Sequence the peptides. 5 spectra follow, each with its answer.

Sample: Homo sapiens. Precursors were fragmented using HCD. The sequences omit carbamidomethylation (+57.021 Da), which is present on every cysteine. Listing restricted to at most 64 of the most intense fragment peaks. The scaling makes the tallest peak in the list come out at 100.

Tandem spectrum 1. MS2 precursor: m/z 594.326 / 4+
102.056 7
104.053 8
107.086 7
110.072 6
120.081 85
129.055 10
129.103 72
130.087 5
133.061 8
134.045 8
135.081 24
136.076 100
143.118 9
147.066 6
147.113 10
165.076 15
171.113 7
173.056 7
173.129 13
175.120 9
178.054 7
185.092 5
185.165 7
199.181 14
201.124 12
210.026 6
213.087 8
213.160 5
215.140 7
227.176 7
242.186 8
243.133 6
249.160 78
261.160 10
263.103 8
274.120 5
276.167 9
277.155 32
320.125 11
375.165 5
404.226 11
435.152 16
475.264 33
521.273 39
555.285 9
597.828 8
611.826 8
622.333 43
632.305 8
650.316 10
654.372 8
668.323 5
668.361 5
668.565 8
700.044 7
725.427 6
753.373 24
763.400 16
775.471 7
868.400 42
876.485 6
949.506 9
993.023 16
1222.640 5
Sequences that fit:
  YLLSGAGEHLKTDLLLEPYNK (90%)
Bond coverage: 8 of 20
Protein match: Myosin-9 (MYH9, P35579)
Protein positions: 279-299
Protein's organism: Homo sapiens
Neutral mass: 2373.275 Da
Matched peaks: 136.076 Y immonium, 249.160 a2, 129.103 y1-H2O, 521.273 y4, 277.155 b2, 763.400 y6, 993.023 y18^2, 650.316 y5, 147.113 y1, 949.506 y17^2, 632.305 y5-H2O, 700.044 y19^3, 102.056 E immonium, 876.485 y7, 110.072 H immonium, 130.087 y1-NH3, 375.165 PYN internal

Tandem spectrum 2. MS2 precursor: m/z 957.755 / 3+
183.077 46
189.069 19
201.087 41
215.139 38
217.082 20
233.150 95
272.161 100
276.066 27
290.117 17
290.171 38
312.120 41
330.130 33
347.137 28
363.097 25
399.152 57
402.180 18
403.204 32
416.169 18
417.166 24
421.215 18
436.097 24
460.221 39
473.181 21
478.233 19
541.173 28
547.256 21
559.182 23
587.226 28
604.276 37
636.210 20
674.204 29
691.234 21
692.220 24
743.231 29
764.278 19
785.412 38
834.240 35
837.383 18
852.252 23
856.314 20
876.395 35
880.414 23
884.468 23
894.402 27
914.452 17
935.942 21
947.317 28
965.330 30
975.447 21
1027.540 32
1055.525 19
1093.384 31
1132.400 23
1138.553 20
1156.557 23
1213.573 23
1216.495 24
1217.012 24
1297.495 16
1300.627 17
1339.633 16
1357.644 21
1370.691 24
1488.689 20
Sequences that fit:
  EAESCDCLQGFQLTHSLGGGTGSGMGTL via the M+1 peak (90%)
Bond coverage: 14 of 27
Neutral mass: 2870.243 Da (M+1 peak)
Matched peaks: 272.161 y3-H2O, 233.150 y2, 399.152 b4-H2O, 183.077 b2-H2O, 312.120 b3-H2O, 201.087 b2, 460.221 y5-H2O, 215.139 y2-H2O, 290.171 y3, 604.276 y7-H2O, 834.240 b7-H2O, 876.395 y11-H2O, 330.130 b3, 403.204 y4-H2O, 1093.384 b9, 965.330 b8, 674.204 b6-H2O, 347.137 GMGT internal, 947.317 b8-H2O, 276.066 CD internal, 894.402 y11, 363.097 SCD internal, 1217.012 b24-NH3^2, 692.220 b6, 417.166 b4, 436.097 CDC internal, 1132.400 b10-H2O, 559.182 b5-H2O, 852.252 b7, 1213.573 y14-H2O, 547.256 y6-H2O, 217.082 ES internal, 478.233 y5, 189.069 GM internal, 421.215 y4, 402.180 CLQ internal, 837.383 y10, 290.117 MGT internal, 1297.495 b11

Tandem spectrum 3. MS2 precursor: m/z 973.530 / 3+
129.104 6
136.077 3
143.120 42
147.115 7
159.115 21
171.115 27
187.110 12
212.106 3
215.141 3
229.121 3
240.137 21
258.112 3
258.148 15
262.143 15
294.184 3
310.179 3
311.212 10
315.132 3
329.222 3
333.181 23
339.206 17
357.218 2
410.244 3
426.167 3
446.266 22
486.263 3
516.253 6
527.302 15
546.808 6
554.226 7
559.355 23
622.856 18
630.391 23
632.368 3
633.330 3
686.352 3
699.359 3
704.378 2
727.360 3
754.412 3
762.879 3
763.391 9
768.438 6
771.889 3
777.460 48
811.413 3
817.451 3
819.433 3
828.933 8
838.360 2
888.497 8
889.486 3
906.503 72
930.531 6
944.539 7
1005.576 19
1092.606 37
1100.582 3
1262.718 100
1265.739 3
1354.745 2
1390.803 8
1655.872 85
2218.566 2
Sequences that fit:
  AALNSSTWGSLKQALKGLSVEFALLADK (90%)
Bond coverage: 12 of 27
Protein match: Sorting nexin-8 (SNX8, Q9Y5X2)
Protein positions: 274-301
Protein's organism: Homo sapiens
Neutral mass: 2917.568 Da
Matched peaks: 1262.718 y12, 906.503 y8, 777.460 y7, 143.120 GL-CO internal, 1092.606 y10, 171.115 GL internal, 333.181 y3, 630.391 y6, 559.355 y5, 446.266 y4, 240.137 GSL-H2O internal, 159.115 SV-CO internal, 1005.576 y9, 622.856 y12-H2O^2, 262.143 y2, 258.148 GSL internal, 187.110 SV internal, 311.212 SLK-H2O internal, 1390.803 y13, 888.497 y8-H2O, 147.115 y1, 546.808 y10^2, 129.104 y1-H2O, 329.222 SLK internal, 229.121 VE internal, 357.218 GLSV internal

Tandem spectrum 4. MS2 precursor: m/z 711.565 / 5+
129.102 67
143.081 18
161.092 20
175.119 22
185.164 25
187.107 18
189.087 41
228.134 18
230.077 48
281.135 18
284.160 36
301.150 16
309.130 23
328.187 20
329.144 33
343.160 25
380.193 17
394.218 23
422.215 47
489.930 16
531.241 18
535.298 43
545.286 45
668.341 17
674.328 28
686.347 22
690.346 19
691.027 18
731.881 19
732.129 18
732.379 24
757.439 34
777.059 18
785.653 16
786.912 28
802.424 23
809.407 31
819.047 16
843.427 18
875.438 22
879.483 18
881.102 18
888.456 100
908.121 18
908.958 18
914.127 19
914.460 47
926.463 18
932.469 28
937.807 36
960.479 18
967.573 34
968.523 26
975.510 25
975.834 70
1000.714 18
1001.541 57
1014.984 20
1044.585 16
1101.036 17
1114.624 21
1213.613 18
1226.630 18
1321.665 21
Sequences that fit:
  STINDVLAVNTPKDAAQQDAKAEENKKEPLCR (90%)
Bond coverage: 15 of 31
Protein match: Ubiquitin domain-containing protein UBFD1 (UBFD1, O14562)
Protein positions: 155-186
Protein's organism: Homo sapiens
Neutral mass: 3552.789 Da
Matched peaks: 914.460 y24^3 13C, 545.286 y4, 189.087 b2, 937.807 y25^3, 284.160 b3-H2O, 329.144 NDV internal, 809.407 y21^3, 674.328 y5, 786.912 y13^2, 343.160 IND internal, 975.510 y26^3, 802.424 y6, 175.119 y1, 875.438 b25^3, 161.092 a2, 328.187 DVL internal, 914.127 y24^3, 531.241 b5, 777.059 y20^3, 1213.613 y21^2, 881.102 y23^3, 1101.036 y19^2

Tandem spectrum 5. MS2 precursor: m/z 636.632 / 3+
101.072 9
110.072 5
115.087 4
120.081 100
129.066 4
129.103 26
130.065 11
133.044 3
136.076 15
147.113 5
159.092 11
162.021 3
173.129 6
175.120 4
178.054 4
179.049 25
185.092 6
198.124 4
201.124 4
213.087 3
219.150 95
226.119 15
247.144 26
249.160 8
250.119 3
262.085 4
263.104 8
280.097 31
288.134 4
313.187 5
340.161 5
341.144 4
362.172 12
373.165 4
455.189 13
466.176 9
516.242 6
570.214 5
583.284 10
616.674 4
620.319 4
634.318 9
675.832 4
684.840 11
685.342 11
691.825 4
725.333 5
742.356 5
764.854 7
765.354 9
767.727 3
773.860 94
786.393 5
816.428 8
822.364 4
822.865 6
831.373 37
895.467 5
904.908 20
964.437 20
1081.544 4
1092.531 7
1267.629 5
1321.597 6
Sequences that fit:
  VFDPQNDKPSKWWTC (99%)
Bond coverage: 10 of 14
Protein match: Actin-related protein 2/3 complex subunit 3 (ARPC3, O15145)
Protein positions: 148-162
Protein's organism: Homo sapiens
Neutral mass: 1906.874 Da
Matched peaks: 120.081 F immonium, 219.150 a2, 773.860 y12^2, 831.373 y13^2, 280.097 y2, 247.144 b2, 179.049 y1, 964.437 y7, 904.908 y14^2, 226.119 PQ internal, 455.189 DPQN internal, 362.172 b3, 685.342 PSKWW internal, 159.092 W immonium, 583.284 PQNDK internal, 466.176 y3, 765.354 y12-NH3^2, 101.072 Q immonium, 263.104 FD internal, 1092.531 y8, 764.854 y12-H2O^2, 822.865 y13-NH3^2, 516.242 y12^3, 1321.597 y10, 185.092 PS internal, 340.161 PQN internal, 786.393 PSKWWT internal, 725.333 y11^2, 313.187 KPS internal, 822.364 y13-H2O^2, 341.144 DPQ internal, 373.165 WW internal, 288.134 WT internal, 198.124 PQ-CO internal, 262.085 y2-H2O, 213.087 DP internal, 133.044 C(cam) immonium